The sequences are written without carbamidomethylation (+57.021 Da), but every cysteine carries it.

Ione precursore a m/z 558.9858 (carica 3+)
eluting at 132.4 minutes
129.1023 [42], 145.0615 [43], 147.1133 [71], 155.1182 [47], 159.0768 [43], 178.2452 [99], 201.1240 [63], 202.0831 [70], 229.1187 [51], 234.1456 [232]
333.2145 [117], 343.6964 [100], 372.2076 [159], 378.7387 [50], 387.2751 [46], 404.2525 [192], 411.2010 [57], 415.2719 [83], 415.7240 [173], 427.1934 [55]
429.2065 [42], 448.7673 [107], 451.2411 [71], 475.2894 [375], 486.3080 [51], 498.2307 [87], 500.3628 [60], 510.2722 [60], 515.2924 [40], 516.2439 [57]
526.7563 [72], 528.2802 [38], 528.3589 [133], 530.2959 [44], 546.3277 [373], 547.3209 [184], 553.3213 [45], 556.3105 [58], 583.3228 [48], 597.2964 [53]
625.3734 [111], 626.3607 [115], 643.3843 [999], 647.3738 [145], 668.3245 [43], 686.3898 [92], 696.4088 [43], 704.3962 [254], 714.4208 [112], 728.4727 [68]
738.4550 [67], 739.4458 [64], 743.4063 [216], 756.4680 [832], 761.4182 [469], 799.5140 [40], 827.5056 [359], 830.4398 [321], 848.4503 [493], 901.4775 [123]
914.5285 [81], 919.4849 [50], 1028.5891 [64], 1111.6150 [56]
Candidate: [Delta:H(2)C(2)]-KFLIDLASGGTAAAVSK
Chance of being right: 0.90
Modifications: an acetaldehyde adduct on the N-terminus
Precursor mass error: +0.2 ppm
Cleavages seen: 15 of 16
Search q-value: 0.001
Observed mass: 1673.936 Da
Order taken from the database: F2-L3
Matched peaks: y1-H2O at 129.1023 | internal SG at 145.0615 | y1 at 147.1133 | b1 at 155.1182 | internal AS at 159.0768 | internal ID-CO at 201.1240 | internal SGG at 202.0831 | internal ID at 229.1187 | y2 at 234.1456 | y3 at 333.2145 | y8-H2O++ at 343.6964 | y9-H2O++ at 372.2076 | b6++ at 378.7387 | a3 at 387.2751 | y4 at 404.2525 | b3 at 415.2719 | y10-H2O++ at 415.7240 | b8-H2O++ at 448.7673 | y11-H2O++ at 451.2411 | y5 at 475.2894 | a4 at 500.3628 | b4 at 528.3589 | y6 at 546.3277 | b11-H2O++ at 556.3105 | b5-H2O at 625.3734 | b5-NH3 at 626.3607 | b5 at 643.3843 | y7 at 647.3738 | y8-H2O at 686.3898 | y8 at 704.3962 | a6 at 728.4727 | b6-H2O at 738.4550 | b6-NH3 at 739.4458 | y9-H2O at 743.4063 | b6 at 756.4680 | y9 at 761.4182 | a7 at 799.5140 | b7 at 827.5056 | y10-H2O at 830.4398 | y10 at 848.4503 | y11-H2O at 901.4775 | y11 at 919.4849 | b10 at 1028.5891 | b11-H2O at 1111.6150

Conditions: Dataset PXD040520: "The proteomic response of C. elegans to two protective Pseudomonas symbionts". Organism(s): Caenorhabditis elegans. Experimental condition: material: whole body; genotype: wild type; treatment: Escherichia coli OP50 (control); time: 12 h post L4 (young adult); medium: peptone-free medium plates. The peptides come from proteins digested with trypsin. Data were collected with HCD fragmentation on Orbitrap Fusion Lumos.